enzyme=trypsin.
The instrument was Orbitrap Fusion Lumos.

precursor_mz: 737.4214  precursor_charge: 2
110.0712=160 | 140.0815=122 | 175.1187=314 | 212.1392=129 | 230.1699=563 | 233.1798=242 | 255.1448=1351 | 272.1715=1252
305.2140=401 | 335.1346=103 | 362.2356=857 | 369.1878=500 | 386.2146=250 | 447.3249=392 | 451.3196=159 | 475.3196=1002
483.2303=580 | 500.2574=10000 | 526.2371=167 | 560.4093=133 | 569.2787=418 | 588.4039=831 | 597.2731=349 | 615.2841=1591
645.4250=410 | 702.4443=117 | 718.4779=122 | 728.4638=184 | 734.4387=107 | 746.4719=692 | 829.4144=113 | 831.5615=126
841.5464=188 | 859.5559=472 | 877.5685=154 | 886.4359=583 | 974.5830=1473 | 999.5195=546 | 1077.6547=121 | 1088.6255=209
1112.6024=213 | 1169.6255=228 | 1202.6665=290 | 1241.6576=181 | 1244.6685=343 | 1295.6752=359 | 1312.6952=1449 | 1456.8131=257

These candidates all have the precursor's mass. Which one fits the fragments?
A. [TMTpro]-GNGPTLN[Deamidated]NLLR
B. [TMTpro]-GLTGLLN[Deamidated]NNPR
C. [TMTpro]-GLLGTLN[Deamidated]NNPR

It is C, [TMTpro]-GLLGTLN[Deamidated]NNPR. Matched b and y ion counts: 3 for A, 14 for B and 18 for C.

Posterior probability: 99%
Peak assignments:
mz,ion
175.12,y1
255.14,y2-NH3
272.17,y2
305.21,cleaved tag
362.24,b1
369.19,y3-NH3
386.21,y3
447.32,a2
475.32,b2
483.23,y4-NH3
500.26,y4
560.41,a3
588.40,b3
615.28,y5
645.43,b4
718.48,a5
728.46,b5-H2O
746.47,b5
829.41,y7
831.56,a6
841.55,b6-H2O
859.56,b6
886.44,y8
974.58,b7
999.52,y9
1088.63,b8
1112.60,y10
1202.67,b9